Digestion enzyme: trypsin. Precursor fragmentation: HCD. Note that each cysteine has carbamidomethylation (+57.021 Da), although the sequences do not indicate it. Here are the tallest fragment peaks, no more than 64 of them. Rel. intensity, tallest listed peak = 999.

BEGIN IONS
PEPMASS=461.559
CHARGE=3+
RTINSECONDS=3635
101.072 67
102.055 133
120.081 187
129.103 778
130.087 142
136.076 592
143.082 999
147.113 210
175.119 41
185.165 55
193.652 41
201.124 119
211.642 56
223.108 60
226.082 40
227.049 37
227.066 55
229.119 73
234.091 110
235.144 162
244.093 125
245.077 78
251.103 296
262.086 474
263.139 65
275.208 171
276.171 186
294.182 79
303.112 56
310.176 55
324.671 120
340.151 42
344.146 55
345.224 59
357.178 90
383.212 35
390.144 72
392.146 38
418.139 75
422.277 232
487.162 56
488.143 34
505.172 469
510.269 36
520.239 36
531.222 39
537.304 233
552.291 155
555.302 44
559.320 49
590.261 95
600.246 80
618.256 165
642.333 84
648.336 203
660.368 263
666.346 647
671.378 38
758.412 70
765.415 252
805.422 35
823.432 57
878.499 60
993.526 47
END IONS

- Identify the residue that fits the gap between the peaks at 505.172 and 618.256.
  The peaks are 113.084 apart, matching leucine or isoleucine (L/I) with residue mass 113.084.

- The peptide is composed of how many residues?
  The peptide is 11 residues long.

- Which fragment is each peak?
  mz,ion
147.113,y(1) +K
275.208,y(2) +K
422.277,y(3) +F
211.642,y(3) 2+
537.304,y(4) +D
666.346,y(5) +E
765.415,y(6) +V
383.212,y(6) 2+
878.499,y(7) +L
993.526,y(8) +D
262.086,b(2) +[Carbamyl]-SM
390.144,b(3) +Q
505.172,b(4) +D
618.256,b(5) +L
129.103,y(1)-H2O
130.087,y(1)-NH3
648.336,y(5)-H2O
324.671,y(5)-H2O 2+
552.291,y(9)-H2O 2+
487.162,b(4)-H2O
488.143,b(4)-NH3
600.246,b(5)-H2O
234.091,a(2)
590.261,a(5)
201.124,DL-CO internal
227.066,ED-H2O internal
229.119,DL internal
244.093,QD internal
245.077,ED internal
276.171,FK internal
344.146,VED internal
357.178,QDL internal
392.146,EDF internal
520.239,EDFK internal
101.072,imm(Q)
102.055,imm(E)
120.081,imm(F)

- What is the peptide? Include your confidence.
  {"[Carbamyl]-SMQDLVEDFKK": "99%"}

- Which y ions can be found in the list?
  y1, y2, y3, y4, y5, y6, y7 and y8.

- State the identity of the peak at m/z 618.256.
  Identity of m/z 618.256: b(5) - the first 5 residues (SMQDL), charge 1+.

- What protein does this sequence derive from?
  Keratin, type II cytoskeletal 2 oral (KRT76, Q01546), residues 261 to 271.

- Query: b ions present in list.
  b2, b3, b4 and b5.